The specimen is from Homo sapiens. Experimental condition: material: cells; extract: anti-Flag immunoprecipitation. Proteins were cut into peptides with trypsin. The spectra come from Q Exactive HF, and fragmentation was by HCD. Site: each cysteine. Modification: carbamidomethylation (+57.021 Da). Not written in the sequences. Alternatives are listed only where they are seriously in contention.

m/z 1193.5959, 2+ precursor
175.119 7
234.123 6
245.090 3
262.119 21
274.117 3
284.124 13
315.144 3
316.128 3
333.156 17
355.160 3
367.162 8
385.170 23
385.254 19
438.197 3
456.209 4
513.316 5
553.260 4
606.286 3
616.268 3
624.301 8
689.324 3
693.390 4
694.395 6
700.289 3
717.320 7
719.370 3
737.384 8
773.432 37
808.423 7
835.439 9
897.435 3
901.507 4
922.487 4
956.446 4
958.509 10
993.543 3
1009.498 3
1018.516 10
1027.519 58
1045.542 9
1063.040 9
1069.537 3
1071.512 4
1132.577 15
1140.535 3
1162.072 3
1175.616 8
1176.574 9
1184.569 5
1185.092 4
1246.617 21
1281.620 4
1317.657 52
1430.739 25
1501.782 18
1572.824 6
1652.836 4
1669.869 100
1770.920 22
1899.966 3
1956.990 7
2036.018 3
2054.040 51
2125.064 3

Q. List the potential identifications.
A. NFAPGETPAAIANSSGQPYQPLR 0.99

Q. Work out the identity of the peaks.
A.
y1 175.119
y3 385.254
y4 513.316
y6 773.432
y8 958.509
y9 1045.542
y10 1132.577
y11 1246.617
y12 1317.657
y13 1430.739
y14 1501.782
y15 1572.824
y16 1669.869
y16 2+ 835.439
y17 1770.920
y18 1899.966
y19 1956.990
y20 2054.040
y20 2+ 1027.519
y21 2125.064
y21 2+ 1063.040
b2 262.119
b3 333.156
b6 616.268
b7 717.320
b10 956.446
b11 1069.537
y16-NH3 1652.836
y20-H2O 2036.018
y20-H2O 2+ 1018.516
b2-NH3 245.090
b3-H2O 315.144
b3-NH3 316.128
b7-NH3 700.289
a2 234.123
a7 689.324
p-NH3 2+ 1185.092
int PGE 284.124
int APGE 355.160
int PGET 385.170
int PGETPA 553.260

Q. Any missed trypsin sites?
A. No.

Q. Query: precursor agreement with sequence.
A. Calc. m/z 1193.5929, error +2.5 ppm.

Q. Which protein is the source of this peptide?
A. Spermatogenesis-associated serine-rich protein 2 (SPATS2, Q86XZ4), residues 419 to 441.